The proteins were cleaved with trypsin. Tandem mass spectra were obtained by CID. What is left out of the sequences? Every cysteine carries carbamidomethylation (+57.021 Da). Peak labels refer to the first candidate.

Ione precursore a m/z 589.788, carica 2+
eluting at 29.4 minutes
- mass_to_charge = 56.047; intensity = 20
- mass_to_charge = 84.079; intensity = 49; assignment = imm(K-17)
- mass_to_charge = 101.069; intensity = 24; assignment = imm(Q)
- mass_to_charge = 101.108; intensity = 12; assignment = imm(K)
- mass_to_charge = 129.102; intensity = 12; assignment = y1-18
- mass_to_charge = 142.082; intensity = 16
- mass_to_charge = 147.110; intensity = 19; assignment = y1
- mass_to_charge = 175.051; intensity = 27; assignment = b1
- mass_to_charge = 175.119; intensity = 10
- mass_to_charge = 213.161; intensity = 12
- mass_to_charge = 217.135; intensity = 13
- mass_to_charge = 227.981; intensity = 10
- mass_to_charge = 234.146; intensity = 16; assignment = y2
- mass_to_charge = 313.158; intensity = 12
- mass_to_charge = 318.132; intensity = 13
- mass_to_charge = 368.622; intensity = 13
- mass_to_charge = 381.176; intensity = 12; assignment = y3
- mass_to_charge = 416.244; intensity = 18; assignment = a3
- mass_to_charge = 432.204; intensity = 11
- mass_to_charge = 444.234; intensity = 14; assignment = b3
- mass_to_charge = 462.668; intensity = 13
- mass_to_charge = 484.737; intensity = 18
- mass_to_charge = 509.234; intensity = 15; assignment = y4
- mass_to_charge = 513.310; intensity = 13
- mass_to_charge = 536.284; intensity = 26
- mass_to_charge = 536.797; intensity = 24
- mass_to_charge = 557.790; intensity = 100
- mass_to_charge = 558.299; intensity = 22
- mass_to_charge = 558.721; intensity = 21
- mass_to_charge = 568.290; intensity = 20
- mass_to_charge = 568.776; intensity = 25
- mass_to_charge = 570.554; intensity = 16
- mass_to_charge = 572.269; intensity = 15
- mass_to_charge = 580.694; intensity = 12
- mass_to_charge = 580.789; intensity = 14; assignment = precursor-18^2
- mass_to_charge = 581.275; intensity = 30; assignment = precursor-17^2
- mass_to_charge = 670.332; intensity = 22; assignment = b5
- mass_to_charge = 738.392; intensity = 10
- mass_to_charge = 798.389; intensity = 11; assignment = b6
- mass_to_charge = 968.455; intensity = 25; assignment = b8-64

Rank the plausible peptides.
[Carbamyl]-MLRPEQM[Oxidation]SK
Confidence: highly likely, 85%

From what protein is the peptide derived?
A-type ATP synthase subunit I (atpI, I3R1C6), residues 1 to 9.

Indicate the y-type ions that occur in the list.
y1, y2, y3 and y4.

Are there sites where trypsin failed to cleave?
No missed sites.

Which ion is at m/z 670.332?
You are looking at b5 at m/z 670.332, which corresponds to the first 5 residues (MLRPE), charge 1+.